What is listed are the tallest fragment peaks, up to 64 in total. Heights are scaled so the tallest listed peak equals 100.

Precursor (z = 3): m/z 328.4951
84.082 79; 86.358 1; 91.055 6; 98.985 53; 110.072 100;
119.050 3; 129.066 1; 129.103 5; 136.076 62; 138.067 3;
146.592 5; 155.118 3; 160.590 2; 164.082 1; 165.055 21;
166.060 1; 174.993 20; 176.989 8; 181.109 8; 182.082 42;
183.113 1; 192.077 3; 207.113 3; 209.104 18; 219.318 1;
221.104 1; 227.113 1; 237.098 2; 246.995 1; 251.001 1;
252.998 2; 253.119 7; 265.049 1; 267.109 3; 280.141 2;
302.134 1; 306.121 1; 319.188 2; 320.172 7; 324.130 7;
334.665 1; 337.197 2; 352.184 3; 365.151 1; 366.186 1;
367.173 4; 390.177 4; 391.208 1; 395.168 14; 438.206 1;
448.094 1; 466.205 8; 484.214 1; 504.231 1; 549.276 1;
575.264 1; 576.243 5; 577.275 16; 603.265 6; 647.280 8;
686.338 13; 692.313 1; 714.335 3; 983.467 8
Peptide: KAHAGEHAY (very strong, 99%)
Mods: none
Chemical formula: C43H62N14O13
Error: +1.4 ppm
Intensity explained: 68%
Bonds covered: 5 of 8
Species: Homo sapiens
Neutral mass: 982.463 Da
Order not shown by the fragments: K1-H3, G5-E6
Fragment ions:
84.082  immonium K-NH3
110.072  immonium H
129.066  internal-AG
136.076  immonium Y
160.590  b3-NH3 2+
181.109  internal-AH-CO
182.082  y1
183.113  b2-NH3
209.104  internal-AH
253.119  y2
267.109  internal-EH
280.141  internal-AHA
306.121  internal-GEH-H2O
319.188  b3-H2O
320.172  b3-NH3
324.130  internal-GEH
337.197  b3
366.186  b7 2+
390.177  y3
391.208  b4-NH3
395.168  internal-HAGE
576.243  y5
577.275  b6-NH3
647.280  y6
714.335  b7-NH3
983.467  precursor

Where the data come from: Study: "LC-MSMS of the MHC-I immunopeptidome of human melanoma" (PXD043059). The sample was prepared from Homo sapiens. The sample: extract: MHC class I immunoprecipitated peptides. The peptides under study were measured in the absence of a protease digestion step. The mass spectrometer was orbitrap.